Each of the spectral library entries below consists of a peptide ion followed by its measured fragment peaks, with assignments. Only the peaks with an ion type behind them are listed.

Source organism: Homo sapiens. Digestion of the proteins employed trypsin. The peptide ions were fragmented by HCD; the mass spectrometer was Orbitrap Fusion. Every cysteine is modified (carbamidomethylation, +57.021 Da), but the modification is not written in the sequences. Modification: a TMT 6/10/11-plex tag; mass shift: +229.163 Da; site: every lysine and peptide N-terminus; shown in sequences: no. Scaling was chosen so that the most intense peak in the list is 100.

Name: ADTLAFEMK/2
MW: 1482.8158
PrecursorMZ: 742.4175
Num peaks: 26
104.053 8 immonium M
120.081 5 immonium F
230.170 100 cleaved tag
273.212 12 a1
301.207 18 b1
376.276 62 y1
416.234 59 b2
489.288 6 a3
507.316 38 y2
517.282 26 b3
630.366 32 b4
636.359 37 y3
673.410 5 a5
701.404 45 b5
733.410 23 p-H2O++
783.429 40 y4
820.478 6 a6
848.474 22 b6
854.464 39 y5
949.520 8 a7
967.542 23 y6
977.515 46 b7
1050.590 3 y7-H2O
1068.597 41 y7
1108.554 19 b8
1183.621 24 y8
Posterior probability: 99%

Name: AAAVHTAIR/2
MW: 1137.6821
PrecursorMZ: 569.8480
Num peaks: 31
110.071 40 immonium H
112.087 8 immonium R-NH3
158.092 11 y1-NH3
175.119 100 y1
230.170 75 cleaved tag
271.176 9 y2-NH3
273.213 18 a1
301.207 33 b1
340.207 15 b5++
342.212 7 y3-NH3
372.243 14 b2
381.724 27 b6-H2O++
390.731 33 b6++
417.245 29 b7-H2O++
426.251 29 b7++
443.280 18 b3
460.288 16 y4
482.794 8 b8++
542.351 44 b4
560.845 24 p-H2O++
561.339 57 p-NH3++
597.347 20 y5
679.409 26 b5
696.417 9 y6
767.450 15 y7
780.452 13 b6
833.482 8 b7-H2O
838.489 46 y8
851.491 19 b7
936.586 8 a8
964.583 31 b8
Posterior probability: 99%

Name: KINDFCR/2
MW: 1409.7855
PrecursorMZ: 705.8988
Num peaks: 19
112.087 4 immonium R-NH3
175.119 25 y1
230.170 54 cleaved tag
318.122 5 y2-NH3
335.149 4 y2
465.293 20 b4++
482.218 90 y3
538.829 5 b5++
587.428 19 b1
597.244 9 y4
618.841 8 b6++
696.894 9 p-H2O++
697.389 100 p-NH3++
700.511 8 b2
711.288 5 y5
814.555 7 b3
824.373 7 y6
929.582 85 b4
1076.647 6 b5
Posterior probability: 99%

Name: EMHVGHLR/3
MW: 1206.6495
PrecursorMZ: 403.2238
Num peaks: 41
104.053 4 immonium M
110.071 92 immonium H
112.087 2 immonium R-NH3
158.092 3 y1-NH3
167.093 6 int(GH-CO)
175.119 26 y1
195.088 21 int(GH)
209.140 3 int(HV-CO)
213.135 7 y3++
223.155 3 int(HL-CO)
230.170 10 cleaved tag
237.134 1 int(HV)
241.111 2 int(MH-CO)
241.645 7 y4++
251.150 3 int(HL)
269.107 2 int(MH)
271.176 5 y2-NH3
288.203 9 y2
291.179 2 y5++
294.156 9 int(HVG)
308.172 9 int(GHL)
314.160 13 b3++
331.218 10 a1
359.213 64 b1
359.709 3 y6++
407.240 2 int(VGHL)
408.235 4 y3-NH3
425.262 11 y3
462.258 21 a2
464.269 1 y4-H2O
465.257 10 y4-NH3
482.283 87 y4
490.253 100 b2
564.324 4 y5-NH3
581.352 37 y5
599.318 19 a3
627.313 33 b3
718.411 4 y6
726.381 3 b4
783.403 4 b5
849.451 1 y7
Posterior probability: 99%